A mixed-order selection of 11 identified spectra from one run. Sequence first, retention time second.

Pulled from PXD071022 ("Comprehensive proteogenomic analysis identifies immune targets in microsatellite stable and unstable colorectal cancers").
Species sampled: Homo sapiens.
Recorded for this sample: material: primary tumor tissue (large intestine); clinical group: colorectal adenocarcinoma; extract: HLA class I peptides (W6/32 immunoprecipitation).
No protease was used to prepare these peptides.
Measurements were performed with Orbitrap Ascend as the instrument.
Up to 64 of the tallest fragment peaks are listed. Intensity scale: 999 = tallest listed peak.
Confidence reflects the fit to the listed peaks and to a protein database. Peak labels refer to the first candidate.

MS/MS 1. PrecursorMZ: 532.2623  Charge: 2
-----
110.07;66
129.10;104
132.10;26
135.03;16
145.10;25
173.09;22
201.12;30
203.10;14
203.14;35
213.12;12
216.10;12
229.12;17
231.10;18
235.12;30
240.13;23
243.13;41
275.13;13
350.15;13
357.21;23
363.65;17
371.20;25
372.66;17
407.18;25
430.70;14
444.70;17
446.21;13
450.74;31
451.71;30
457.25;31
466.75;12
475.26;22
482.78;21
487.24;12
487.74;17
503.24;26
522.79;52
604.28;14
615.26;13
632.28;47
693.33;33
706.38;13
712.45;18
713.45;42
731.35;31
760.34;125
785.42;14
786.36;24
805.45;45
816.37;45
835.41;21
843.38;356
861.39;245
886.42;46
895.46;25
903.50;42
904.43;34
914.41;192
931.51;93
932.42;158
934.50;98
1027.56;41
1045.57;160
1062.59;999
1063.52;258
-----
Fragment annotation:
m/z 110.07: imm. H
m/z 132.10: y_1
m/z 201.12: a_2
m/z 203.14: y_2
m/z 229.12: b_2
m/z 503.24: b_4
m/z 604.28: a_5
m/z 632.28: b_5
m/z 760.34: b_6
m/z 835.41: y_7
m/z 843.38: b_7-18
m/z 861.39: b_7
m/z 904.43: a_8
m/z 914.41: b_8-18
m/z 932.42: b_8
m/z 1063.52: p
Top candidate: VEHHEQTAL [0.99]
RT (min): 19.1

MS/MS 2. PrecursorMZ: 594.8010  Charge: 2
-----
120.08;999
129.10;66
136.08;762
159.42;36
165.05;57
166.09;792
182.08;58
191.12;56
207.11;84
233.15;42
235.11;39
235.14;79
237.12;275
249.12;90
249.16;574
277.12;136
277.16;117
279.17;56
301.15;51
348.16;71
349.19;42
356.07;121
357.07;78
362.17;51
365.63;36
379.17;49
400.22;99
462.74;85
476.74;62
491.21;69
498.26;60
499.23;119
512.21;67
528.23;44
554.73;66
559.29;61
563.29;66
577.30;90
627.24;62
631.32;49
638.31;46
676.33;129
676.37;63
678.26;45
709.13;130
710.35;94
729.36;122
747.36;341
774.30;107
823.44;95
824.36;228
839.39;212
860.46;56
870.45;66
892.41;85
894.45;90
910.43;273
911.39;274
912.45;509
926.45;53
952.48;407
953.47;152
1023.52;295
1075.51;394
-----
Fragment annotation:
m/z 120.08: imm. F
m/z 136.08: imm. Y
m/z 166.09: y_1
m/z 237.12: y_2
m/z 249.12: int. FE-28
m/z 249.16: a_2
m/z 277.12: int. FE
m/z 277.16: b_2
m/z 301.15: int. GKD
m/z 348.16: y_3-18
m/z 349.19: int. YGK
m/z 362.17: int. DVF
m/z 400.22: int. GKDV
m/z 476.74: b_8^2
m/z 491.21: int. DVFE
m/z 559.29: b_5-18
m/z 577.30: b_5
m/z 676.37: b_6
m/z 823.44: b_7
m/z 894.45: y_8-18
m/z 912.45: y_8
m/z 952.48: b_8
m/z 1023.52: b_9
m/z 1075.51: y_9
Top candidate: IYGKDVFEAF [0.99]
RT (min): 96.2

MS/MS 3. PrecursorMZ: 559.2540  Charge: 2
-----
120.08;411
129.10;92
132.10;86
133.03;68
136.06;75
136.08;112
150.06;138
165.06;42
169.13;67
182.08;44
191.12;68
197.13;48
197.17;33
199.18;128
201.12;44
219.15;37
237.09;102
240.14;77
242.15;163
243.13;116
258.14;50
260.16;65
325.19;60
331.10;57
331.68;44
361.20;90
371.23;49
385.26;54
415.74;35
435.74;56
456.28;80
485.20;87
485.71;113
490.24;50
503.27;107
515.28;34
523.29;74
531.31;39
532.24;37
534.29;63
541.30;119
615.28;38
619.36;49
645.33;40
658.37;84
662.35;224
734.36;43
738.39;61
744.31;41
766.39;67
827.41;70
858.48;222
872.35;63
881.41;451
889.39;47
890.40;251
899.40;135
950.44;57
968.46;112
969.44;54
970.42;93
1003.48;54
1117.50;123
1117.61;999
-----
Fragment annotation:
m/z 120.08: imm. F
m/z 136.08: imm. Y
m/z 150.06: y_1
m/z 191.12: a_2
m/z 237.09: y_2
m/z 490.24: b_4
m/z 738.39: a_6
m/z 766.39: b_6
m/z 881.41: b_7
m/z 899.40: y_7
m/z 950.44: b_8-18
m/z 968.46: b_8
m/z 970.42: y_8
m/z 1117.50: p
Top candidate: FADRLYDSM [0.99]
RT (min): 70.9

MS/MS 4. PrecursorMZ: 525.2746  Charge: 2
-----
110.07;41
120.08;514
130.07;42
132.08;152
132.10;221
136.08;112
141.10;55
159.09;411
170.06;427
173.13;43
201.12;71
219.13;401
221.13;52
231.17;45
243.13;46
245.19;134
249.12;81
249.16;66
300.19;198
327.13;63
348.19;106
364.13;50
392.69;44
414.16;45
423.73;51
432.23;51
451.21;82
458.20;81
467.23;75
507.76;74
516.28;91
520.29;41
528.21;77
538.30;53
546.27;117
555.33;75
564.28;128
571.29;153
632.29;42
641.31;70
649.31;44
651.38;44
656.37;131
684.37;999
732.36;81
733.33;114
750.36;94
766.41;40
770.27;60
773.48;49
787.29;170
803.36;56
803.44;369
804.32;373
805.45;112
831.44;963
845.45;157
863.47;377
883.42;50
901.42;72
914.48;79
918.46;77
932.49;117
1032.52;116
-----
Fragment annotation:
m/z 110.07: imm. H
m/z 132.10: y_1
m/z 159.09: imm. W
m/z 300.19: y_3
m/z 432.23: y_8^2
m/z 467.23: int. DLHT
m/z 520.29: y_5-18
m/z 538.30: y_5
m/z 564.28: int. PDLHT
m/z 649.31: b_5
m/z 651.38: y_6
m/z 750.36: b_6
m/z 766.41: y_7
m/z 845.45: y_8-18
m/z 863.47: y_8
Top candidate: WPDLHTPAL [0.99]
RT (min): 95.1

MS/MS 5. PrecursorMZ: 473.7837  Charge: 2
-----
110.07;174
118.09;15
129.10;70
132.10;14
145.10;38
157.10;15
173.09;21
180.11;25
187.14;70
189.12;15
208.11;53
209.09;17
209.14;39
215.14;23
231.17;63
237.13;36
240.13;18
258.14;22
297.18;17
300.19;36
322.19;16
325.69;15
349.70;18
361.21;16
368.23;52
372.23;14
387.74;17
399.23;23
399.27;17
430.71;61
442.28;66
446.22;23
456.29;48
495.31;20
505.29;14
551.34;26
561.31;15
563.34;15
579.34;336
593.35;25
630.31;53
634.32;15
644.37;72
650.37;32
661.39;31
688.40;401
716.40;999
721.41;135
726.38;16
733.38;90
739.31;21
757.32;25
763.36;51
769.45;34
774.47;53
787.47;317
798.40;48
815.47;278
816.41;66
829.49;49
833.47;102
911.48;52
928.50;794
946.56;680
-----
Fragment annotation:
m/z 110.07: imm. H
m/z 132.10: y_1
m/z 145.10: a_2
m/z 173.09: b_2
m/z 231.17: y_2
m/z 349.70: b_6-18^2
m/z 368.23: y_3
m/z 387.74: y_6^2
m/z 399.23: b_7-18^2
m/z 442.28: b_4
m/z 505.29: y_4
m/z 551.34: a_5
m/z 579.34: b_5
m/z 661.39: y_5
m/z 688.40: a_6
m/z 716.40: b_6
m/z 774.47: y_6
m/z 787.47: a_7
m/z 815.47: b_7
m/z 946.56: p
Top candidate: TAIRHHVL [0.99]
Likely co-fragmented peptide: QPAGHRPAL/2 at m/z 473.76, with y_3 300.19, y_4 456.29, y_5 593.35, y_6 650.37, y_7 721.41
RT (min): 22.7

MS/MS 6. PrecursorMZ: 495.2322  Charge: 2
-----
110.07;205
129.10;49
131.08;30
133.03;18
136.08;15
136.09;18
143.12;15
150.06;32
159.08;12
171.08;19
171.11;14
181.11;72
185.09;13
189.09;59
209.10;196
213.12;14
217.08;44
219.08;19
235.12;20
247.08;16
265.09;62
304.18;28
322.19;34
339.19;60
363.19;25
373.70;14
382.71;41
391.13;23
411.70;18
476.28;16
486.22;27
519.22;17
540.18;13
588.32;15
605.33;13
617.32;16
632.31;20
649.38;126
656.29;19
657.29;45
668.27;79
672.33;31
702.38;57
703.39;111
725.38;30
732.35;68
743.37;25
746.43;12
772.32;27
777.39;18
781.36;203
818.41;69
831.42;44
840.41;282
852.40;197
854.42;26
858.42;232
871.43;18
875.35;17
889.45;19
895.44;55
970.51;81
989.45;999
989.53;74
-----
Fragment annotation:
m/z 110.07: imm. H
m/z 150.06: y_1
m/z 181.11: a_2
m/z 209.10: b_2
m/z 247.08: y_2-18
m/z 265.09: y_2
m/z 304.18: b_3-18
m/z 322.19: b_3
m/z 363.19: b_7^2
m/z 391.13: int. SGMD
m/z 411.70: b_8-18^2
m/z 486.22: p-18^2
m/z 540.18: y_5
m/z 668.27: y_6
m/z 725.38: b_7
m/z 781.36: y_7
m/z 840.41: b_8
m/z 852.40: y_8
m/z 989.45: p
Top candidate: HAIKSGMDM [0.99]
RT (min): 28.6

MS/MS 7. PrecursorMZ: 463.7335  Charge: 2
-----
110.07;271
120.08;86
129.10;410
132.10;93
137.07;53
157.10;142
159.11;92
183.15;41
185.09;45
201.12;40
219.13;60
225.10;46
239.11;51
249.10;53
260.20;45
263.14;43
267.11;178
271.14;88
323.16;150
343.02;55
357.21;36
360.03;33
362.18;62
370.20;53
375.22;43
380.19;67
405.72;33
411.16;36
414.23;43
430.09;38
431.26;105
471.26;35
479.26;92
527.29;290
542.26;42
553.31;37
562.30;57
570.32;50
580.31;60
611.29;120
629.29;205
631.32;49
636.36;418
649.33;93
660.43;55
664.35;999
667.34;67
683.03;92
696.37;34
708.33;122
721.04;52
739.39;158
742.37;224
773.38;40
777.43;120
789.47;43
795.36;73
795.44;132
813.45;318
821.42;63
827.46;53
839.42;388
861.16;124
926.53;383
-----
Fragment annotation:
m/z 110.07: imm. H
m/z 132.10: y_1
m/z 157.10: a_2
m/z 185.09: b_2
m/z 201.12: y_2-18
m/z 219.13: y_2
m/z 411.16: int. SHEG
m/z 542.26: y_5
m/z 629.29: y_6
m/z 708.33: b_7
m/z 742.37: y_7
m/z 795.36: b_8
m/z 821.42: y_8-18
m/z 839.42: y_8
Top candidate: SPISHEGSL [0.99]
Likely co-fragmented peptide: HELVTSKI/2 at m/z 463.77, with y_2 260.20, b_2 267.11, b_3 380.19, b_4 479.26, b_5 580.31, y_6 660.43, b_6 667.34, y_7 789.47
RT (min): 37.2

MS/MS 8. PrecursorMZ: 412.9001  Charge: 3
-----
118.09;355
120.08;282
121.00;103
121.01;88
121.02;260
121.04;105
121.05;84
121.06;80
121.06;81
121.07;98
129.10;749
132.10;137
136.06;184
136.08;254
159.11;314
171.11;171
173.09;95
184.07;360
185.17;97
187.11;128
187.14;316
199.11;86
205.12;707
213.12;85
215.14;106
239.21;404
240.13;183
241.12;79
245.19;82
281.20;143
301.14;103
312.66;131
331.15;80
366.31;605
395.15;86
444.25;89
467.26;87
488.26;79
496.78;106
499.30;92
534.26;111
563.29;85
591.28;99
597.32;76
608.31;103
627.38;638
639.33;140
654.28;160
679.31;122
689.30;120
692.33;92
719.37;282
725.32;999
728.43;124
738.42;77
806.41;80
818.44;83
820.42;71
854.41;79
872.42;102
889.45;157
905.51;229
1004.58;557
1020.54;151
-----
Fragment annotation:
m/z 118.09: y_1
m/z 120.08: imm. F
m/z 121.06: b_2-17^2
m/z 187.11: y_2-18
m/z 205.12: y_2
m/z 240.13: b_2-18
m/z 241.12: b_2-17
m/z 467.26: b_8^2
m/z 534.26: b_4
m/z 591.28: b_5
m/z 719.37: b_6
m/z 820.42: b_7
Top candidate: KEFEGKTLVSV [0.99]
RT (min): 55.6

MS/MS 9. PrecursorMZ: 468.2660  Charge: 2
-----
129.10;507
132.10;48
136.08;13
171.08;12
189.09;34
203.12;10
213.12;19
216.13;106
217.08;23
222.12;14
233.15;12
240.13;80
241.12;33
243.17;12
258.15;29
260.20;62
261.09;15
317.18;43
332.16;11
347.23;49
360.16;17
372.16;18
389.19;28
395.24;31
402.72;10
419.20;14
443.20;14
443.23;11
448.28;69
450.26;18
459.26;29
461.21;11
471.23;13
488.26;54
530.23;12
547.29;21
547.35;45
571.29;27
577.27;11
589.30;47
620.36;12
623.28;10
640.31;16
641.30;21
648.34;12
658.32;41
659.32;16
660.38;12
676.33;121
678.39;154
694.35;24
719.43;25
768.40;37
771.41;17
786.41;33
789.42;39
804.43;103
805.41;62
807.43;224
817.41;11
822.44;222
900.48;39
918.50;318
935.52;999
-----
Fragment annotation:
m/z 132.10: y_1
m/z 240.13: b_2-18
m/z 241.12: b_2-17
m/z 243.17: y_2-17
m/z 258.15: b_2
m/z 260.20: y_2
m/z 317.18: int. TSK
m/z 332.16: int. MVT
m/z 347.23: y_3
m/z 360.16: int. EMV
m/z 372.16: b_3-17
m/z 389.19: b_3
m/z 402.72: b_7^2
m/z 419.20: int. MVTS
m/z 448.28: y_4
m/z 459.26: p-18^2
m/z 461.21: int. EMVT
m/z 471.23: b_4-17
m/z 488.26: b_4
m/z 547.35: y_5
m/z 571.29: b_5-18
m/z 589.30: b_5
m/z 648.34: a_6
m/z 658.32: b_6-18
m/z 660.38: y_6-18
m/z 676.33: b_6
m/z 678.39: y_6
m/z 789.42: y_7-18
m/z 804.43: b_7
m/z 807.43: y_7
m/z 935.52: p
Top candidate: KEMVTSKL [0.99]
RT (min): 32.4

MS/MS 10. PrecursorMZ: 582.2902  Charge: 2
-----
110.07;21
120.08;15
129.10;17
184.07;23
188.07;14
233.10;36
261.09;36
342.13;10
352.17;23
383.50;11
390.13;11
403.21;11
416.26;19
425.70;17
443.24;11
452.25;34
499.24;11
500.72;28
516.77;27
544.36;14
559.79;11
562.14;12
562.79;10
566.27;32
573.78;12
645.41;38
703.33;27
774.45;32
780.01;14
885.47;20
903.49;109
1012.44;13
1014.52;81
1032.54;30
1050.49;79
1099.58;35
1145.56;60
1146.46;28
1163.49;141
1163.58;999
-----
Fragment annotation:
m/z 233.10: a_2
m/z 261.09: b_2
m/z 390.13: b_3
m/z 416.26: y_3
m/z 443.24: y_7-18^2
m/z 452.25: y_7^2
m/z 516.77: y_8^2
m/z 544.36: y_4
m/z 573.78: p-17^2
m/z 645.41: y_5
m/z 774.45: y_6
m/z 885.47: y_7-18
m/z 903.49: y_7
m/z 1014.52: y_8-18
m/z 1032.54: y_8
m/z 1163.58: p
Top candidate: MEEETKRQL [0.99]
RT (min): 23.5

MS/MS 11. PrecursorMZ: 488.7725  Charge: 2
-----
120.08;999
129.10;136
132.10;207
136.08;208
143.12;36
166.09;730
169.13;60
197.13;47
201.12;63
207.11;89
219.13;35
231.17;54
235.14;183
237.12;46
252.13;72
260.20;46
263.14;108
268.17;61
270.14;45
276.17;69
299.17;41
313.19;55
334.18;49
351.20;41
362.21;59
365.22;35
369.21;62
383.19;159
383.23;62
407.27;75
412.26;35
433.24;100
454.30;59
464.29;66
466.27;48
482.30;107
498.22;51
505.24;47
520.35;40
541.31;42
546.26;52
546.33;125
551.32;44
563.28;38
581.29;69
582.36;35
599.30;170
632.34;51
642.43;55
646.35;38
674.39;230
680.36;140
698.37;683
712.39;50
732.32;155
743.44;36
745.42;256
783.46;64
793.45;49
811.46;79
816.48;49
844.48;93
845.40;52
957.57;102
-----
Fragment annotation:
m/z 120.08: imm. F
m/z 166.09: y_1
m/z 169.13: a_2
m/z 197.13: b_2
m/z 252.13: int. PAT-18
m/z 268.17: b_3
m/z 270.14: int. PAT
m/z 351.20: b_4-18
m/z 369.21: b_4
m/z 383.23: int. PATI
m/z 454.30: a_5
m/z 464.29: b_5-18
m/z 482.30: b_5
m/z 599.30: int. PATITD
m/z 680.36: b_7-18
m/z 698.37: b_7
m/z 783.46: a_8
m/z 793.45: b_8-18
m/z 811.46: b_8
Top candidate: VPATITDIF [0.99]
RT (min): 108.0